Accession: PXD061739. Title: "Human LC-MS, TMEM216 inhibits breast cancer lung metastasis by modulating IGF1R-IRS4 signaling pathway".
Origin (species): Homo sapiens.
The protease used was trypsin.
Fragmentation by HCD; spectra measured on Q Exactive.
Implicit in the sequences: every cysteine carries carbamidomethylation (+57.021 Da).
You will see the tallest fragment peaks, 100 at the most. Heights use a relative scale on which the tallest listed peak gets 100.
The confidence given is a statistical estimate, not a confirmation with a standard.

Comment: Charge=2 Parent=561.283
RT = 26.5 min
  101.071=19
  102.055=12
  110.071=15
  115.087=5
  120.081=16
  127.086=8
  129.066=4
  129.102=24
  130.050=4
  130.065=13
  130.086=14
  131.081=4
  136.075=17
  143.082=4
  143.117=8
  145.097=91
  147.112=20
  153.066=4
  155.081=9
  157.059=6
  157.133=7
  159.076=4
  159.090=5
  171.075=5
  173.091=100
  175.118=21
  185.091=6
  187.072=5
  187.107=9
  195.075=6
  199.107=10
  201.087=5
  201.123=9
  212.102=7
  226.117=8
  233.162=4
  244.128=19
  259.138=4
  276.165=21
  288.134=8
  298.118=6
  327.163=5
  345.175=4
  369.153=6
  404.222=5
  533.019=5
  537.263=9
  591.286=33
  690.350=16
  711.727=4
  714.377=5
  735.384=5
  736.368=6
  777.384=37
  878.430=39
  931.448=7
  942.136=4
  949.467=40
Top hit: TAATSVWETR - 0.99
PTMs: none
Formula: C48H76N14O17
Matched intensity: 61%
Bond coverage: 7 of 9
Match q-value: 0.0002
Protein's organism: Homo sapiens
Observed mass: 1120.551 Da
Order not fixed by the main ion series: T1-A2, W7-E8
Fragment assignments: 102.06 is Imm-E | 115.09 is AA-CO internal | 143.08 is AA internal | 145.10 is a2 | 155.08 is b2-H2O | 159.09 is Imm-W | 173.09 is b2 | 175.12 is y1 | 187.11 is SV internal | 226.12 is b3-H2O | 244.13 is b3 | 259.14 is y2-NH3 | 276.17 is y2 | 327.16 is b4-H2O | 345.18 is b4 | 591.29 is y4 | 690.35 is y5 | 777.38 is y6 | 878.43 is y7 | 931.45 is y8-H2O | 949.47 is y8